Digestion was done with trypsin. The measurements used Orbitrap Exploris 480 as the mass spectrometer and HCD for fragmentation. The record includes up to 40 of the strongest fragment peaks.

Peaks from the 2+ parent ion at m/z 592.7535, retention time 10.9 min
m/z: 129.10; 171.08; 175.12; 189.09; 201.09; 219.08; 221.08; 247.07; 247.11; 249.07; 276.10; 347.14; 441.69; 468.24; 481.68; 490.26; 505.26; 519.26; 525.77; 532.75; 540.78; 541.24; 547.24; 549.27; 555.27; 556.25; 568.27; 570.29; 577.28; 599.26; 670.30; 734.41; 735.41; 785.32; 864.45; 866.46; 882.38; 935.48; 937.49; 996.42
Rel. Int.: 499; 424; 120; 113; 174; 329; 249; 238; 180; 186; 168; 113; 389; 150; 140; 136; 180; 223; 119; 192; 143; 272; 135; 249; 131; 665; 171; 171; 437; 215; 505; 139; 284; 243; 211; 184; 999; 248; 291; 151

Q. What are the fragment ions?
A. 175.12 -> y1, 599.26 -> y5, 670.30 -> y6, 785.32 -> y7, 882.38 -> y8, 441.69 -> y8^2, 996.42 -> y9, 189.09 -> b2, 171.08 -> b2-H2O

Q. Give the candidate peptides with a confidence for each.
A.
1) STNPDAGTCYR (very high, 99%)